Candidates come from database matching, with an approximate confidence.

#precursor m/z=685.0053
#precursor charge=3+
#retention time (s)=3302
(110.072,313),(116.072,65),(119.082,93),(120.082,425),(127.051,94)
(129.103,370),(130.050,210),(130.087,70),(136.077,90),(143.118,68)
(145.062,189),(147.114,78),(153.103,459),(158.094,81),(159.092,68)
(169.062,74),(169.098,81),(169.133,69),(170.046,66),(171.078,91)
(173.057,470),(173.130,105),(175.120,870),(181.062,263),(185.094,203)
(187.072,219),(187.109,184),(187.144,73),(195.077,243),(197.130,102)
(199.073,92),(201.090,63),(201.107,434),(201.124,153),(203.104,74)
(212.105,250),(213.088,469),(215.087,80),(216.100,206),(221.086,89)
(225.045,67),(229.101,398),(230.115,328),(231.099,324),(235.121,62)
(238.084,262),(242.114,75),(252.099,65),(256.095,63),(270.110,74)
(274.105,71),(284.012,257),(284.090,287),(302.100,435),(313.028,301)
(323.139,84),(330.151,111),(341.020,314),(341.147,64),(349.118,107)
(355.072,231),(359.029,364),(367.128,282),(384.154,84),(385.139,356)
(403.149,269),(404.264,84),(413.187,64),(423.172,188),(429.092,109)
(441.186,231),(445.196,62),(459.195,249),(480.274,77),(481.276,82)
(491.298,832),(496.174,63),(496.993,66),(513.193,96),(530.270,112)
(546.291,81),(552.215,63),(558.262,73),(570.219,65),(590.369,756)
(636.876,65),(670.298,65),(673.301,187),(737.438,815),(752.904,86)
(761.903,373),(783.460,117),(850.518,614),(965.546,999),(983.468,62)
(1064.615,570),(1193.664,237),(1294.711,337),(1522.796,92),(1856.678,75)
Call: DGETQPMTEVDLFVSTKR - confident
PTMs: none
Share of listed intensity explained: 60%
Bond coverage: 14 of 17
Source protein: Amyloid-beta A4 precursor protein-binding family A member 3 (APBA3, O96018)
Position in protein: 257-274
Measured neutral mass: 2051.994 Da
Residues the ladder does not order: D1-G2, P6-M7, T16-K17
Annotated peaks:
F immonium 120.082
a2+ 145.062
y1-NH3+ 158.094
int(GE-H2O) 169.062
int(VS-H2O) 169.098
b2+ 173.057
y1+ 175.120
int(GE) 187.072
int(VS) 187.109
int(PM-CO) 201.107
int(ET-CO) 203.104
int(TQ-H2O) 212.105
int(ET-H2O) 213.088
int(PM) 229.101
int(TQ) 230.115
int(ET) 231.099
a3+ 274.105
b3-H2O+ 284.090
b3+ 302.100
int(PMT) 330.151
b4-H2O+ 385.139
b4+ 403.149
y3+ 404.264
int(TEVD) 445.196
int(PMTE) 459.195
y4+ 491.298
b5-H2O+ 513.193
int(PMTEV) 558.262
y5+ 590.369
y6+ 737.438
y13-H2O++ 752.904
y13++ 761.903
y7+ 850.518
y8+ 965.546
y9+ 1064.615
y10+ 1193.664
y11+ 1294.711
y13+ 1522.796

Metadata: Organism of origin: Homo sapiens. Precursors were fragmented using HCD.